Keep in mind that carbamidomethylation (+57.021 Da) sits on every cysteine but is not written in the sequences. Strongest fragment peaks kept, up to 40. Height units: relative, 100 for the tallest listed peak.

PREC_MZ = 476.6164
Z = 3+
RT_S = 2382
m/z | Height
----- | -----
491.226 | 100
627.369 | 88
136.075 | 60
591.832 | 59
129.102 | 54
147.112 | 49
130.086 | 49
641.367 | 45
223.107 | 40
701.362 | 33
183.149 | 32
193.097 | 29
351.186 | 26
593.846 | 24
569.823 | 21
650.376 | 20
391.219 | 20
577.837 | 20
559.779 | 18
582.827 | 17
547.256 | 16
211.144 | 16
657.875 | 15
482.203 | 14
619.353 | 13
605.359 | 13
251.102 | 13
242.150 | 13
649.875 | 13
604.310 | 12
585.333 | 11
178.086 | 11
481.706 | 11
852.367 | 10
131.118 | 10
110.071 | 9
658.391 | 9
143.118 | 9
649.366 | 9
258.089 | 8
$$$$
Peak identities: 147.112 = y1+ +K, 593.846 = y10++, 657.875 = y11++ +Q, 242.150 = b2+ +LQ, 591.832 = b10++, 641.367 = b11++ +V, 129.102 = y1-H2O+, 130.086 = y1-NH3+, 585.333 = y10-NH3++, 649.366 = y11-NH3++, 582.827 = b10-H2O++
ID: LQVERERGITVK, strong, 90%
Modified residues: none | Calculated mass: 1426.8256 Da | Precursor error: +1.2 ppm | Share of listed intensity explained: 33% | Bond coverage: 4 of 11 | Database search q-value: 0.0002 | Protein match: Translation factor GUF1, mitochondrial (GUF1, Q8N442) | Position in protein: 108-119 | Measured neutral mass: 1426.827 Da

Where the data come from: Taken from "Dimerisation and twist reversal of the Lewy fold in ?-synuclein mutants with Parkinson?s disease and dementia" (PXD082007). The biological material was derived from Homo sapiens. The sample: material: brain; extract: sarkosyl-insoluble fraction; method: label-free LC-MS/MS, Q Exactive Plus. Proteins were subjected to digestion with trypsin. The fragmentation method was HCD.